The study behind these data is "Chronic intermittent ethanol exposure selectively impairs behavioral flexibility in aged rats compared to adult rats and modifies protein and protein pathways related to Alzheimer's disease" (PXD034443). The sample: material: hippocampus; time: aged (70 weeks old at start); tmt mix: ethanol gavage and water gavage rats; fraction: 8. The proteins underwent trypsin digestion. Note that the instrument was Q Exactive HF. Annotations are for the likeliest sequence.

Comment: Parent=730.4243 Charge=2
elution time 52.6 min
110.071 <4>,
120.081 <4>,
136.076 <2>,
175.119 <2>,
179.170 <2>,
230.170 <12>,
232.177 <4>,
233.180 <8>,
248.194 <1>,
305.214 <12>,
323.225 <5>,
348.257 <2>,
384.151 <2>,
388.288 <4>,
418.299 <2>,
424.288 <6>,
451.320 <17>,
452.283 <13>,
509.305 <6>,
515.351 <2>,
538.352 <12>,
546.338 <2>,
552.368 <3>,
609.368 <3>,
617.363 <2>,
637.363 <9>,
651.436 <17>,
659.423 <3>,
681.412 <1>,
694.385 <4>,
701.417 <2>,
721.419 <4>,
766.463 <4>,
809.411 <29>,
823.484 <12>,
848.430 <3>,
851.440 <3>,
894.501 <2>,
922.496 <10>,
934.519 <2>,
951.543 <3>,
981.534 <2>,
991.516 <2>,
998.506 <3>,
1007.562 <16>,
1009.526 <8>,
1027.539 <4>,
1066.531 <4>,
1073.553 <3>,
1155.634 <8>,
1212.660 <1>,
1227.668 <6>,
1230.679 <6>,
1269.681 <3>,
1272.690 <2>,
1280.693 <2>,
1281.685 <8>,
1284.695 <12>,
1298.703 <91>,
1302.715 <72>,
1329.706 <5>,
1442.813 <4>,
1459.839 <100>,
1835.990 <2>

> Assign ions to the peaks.
451.320  y1
538.352  y2
651.436  y3
766.463  y4
823.484  y5
951.543  y6
452.283  b1
509.305  b2
637.363  b3
694.385  b4
809.411  b5
922.496  b6
1009.526  b7
934.519  y6-NH3
991.516  b7-H2O
424.288  a1
609.368  a3
894.501  a6
981.534  a7
721.419  parent-H2O++
1459.839  parent
120.081  immonium F
305.214  tag ion

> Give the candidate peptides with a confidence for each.
(tmtpro)-FGQGDLSK(tmtpro)
Probability: 99%
Other candidates: none

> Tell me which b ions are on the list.
b1, b2, b3, b4, b5, b6 and b7.

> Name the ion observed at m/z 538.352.
m/z 538.352 represents y2, namely the last 2 residues (SK), charge 1+.

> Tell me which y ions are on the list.
y1, y2, y3, y4, y5 and y6.